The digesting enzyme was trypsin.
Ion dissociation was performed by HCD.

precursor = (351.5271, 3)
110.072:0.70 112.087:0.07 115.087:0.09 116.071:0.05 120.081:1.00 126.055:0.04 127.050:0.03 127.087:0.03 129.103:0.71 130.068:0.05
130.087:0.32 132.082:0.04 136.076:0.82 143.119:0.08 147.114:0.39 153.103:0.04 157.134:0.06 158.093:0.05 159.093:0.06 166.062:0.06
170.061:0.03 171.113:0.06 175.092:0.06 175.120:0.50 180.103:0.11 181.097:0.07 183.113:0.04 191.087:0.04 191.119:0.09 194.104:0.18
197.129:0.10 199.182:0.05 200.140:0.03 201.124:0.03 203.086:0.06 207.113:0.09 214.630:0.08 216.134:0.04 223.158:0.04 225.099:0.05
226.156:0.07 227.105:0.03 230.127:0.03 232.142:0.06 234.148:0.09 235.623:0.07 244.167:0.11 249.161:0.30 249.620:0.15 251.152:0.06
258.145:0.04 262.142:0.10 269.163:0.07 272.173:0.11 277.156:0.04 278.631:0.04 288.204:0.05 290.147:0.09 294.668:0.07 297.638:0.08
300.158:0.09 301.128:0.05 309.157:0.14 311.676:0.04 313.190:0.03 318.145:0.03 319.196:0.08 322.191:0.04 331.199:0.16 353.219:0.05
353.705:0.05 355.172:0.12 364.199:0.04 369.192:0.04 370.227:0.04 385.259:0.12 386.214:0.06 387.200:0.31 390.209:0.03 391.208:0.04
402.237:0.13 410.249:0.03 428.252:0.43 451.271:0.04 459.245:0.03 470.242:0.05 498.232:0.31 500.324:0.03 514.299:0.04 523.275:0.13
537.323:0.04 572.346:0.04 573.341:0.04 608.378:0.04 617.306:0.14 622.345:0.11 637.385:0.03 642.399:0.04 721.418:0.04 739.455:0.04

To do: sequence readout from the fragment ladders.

The precursor is at m/z 351.5271, its charge is 3+, and its neutral mass is 1051.559 Da.

Beginning at water plus a proton (19.018), read the y ions from the C-terminus:
y1 175.120: +156.102 = R
y2 272.173: +97.053 = P
y3 386.214: +114.041 = N
y4 523.275: +137.061 = H
y5 622.345: +99.070 = V
y6 721.418: +99.073 = V
From the end of the y ladder to the whole peptide (MH+): 331.15 = a gap, not read here

So far the sequence reads [331.15 Da]VVHNPR, with masses in place of the unread parts.

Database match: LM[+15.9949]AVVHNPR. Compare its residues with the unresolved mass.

LM[+15.9949]A weighs 331.157, for the gap of 331.15.
The peptide's calculated mass is 1051.560 Da.

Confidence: almost certain, 99%
Identified fragments:
175.12  y1+
272.17  y2+
386.21  y3+
523.28  y4+
262.14  y4++
622.35  y5+
311.68  y5++
721.42  y6+
470.24  y8++
391.21  b7++
158.09  y1-NH3+
369.19  y3-NH3+
197.13  b2-CH4SO+
110.07  immonium H
112.09  immonium R-NH3